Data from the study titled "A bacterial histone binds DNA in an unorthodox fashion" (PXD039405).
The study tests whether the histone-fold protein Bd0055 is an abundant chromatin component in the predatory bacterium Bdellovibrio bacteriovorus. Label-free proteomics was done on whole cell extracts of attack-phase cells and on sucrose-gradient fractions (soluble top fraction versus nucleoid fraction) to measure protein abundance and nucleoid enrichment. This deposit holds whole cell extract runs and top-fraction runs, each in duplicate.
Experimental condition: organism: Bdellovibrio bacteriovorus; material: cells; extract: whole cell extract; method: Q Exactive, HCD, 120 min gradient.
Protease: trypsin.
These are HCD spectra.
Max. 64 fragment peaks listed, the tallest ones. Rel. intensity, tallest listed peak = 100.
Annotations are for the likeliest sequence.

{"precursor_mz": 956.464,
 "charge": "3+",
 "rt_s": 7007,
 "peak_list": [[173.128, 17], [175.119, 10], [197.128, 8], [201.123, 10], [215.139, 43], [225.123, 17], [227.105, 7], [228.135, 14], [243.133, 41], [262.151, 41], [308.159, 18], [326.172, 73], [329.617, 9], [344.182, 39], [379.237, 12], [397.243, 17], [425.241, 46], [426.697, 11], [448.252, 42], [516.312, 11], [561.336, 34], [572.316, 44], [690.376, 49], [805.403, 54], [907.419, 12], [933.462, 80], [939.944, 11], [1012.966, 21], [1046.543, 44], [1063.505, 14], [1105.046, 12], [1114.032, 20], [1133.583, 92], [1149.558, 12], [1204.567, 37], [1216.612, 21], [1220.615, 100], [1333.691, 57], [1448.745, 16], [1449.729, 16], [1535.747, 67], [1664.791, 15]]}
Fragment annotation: internal-TV-CO = 173.128 | y1 = 175.119 | internal-TV = 201.123 | a2 = 215.139 | b2-H2O = 225.123 | internal-VQ = 228.135 | b2 = 243.133 | y2 = 262.151 | b3-H2O = 326.172 | b3 = 344.182 | b4-H2O = 425.241 | y3 = 448.252 | y4 = 561.336 | y5 = 690.376 | y6 = 805.403 | y7 = 933.462 | y8 = 1046.543 | y9 = 1133.583 | y22-NH3 2+ = 1204.567 | y10 = 1220.615 | y11 = 1333.691 | y13 = 1535.747 | y14 = 1664.791
Peptide call: ELTVQATTGTNSESDLSSIQDEIK(cm)SR (75%)
Measured neutral mass: 2866.370 Da